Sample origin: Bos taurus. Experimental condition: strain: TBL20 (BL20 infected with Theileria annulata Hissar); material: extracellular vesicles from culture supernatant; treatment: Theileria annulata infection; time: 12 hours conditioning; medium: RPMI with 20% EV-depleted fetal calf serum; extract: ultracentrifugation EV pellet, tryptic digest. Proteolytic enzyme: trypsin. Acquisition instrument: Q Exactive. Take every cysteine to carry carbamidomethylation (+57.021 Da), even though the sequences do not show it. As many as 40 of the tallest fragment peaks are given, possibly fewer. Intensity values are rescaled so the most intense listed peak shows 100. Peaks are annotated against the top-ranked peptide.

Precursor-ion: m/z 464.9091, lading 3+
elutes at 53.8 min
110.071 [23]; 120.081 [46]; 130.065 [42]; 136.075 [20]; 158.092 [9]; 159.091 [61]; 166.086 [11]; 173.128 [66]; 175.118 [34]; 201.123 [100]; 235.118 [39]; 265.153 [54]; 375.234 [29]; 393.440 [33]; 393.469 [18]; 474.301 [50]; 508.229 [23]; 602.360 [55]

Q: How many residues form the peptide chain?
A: It contains 11 residues.

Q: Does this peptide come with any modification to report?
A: No.

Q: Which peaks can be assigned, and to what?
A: 110.071 immonium H | 158.092 y1-NH3 | 159.091 immonium W | 173.128 int. SL-CO | 175.118 y1 | 201.123 int. SL | 235.118 b2 | 375.234 y3 | 474.301 y4 | 508.229 b4 | 602.360 y5

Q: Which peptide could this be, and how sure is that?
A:
- PHSWPWQVSLR, probability 99%

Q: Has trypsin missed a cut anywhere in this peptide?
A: Count: 0.

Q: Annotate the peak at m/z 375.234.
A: The identity of the m/z 375.234 peak is y3: the last 3 residues (SLR), charge 1+.

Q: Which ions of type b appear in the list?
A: b2 and b4.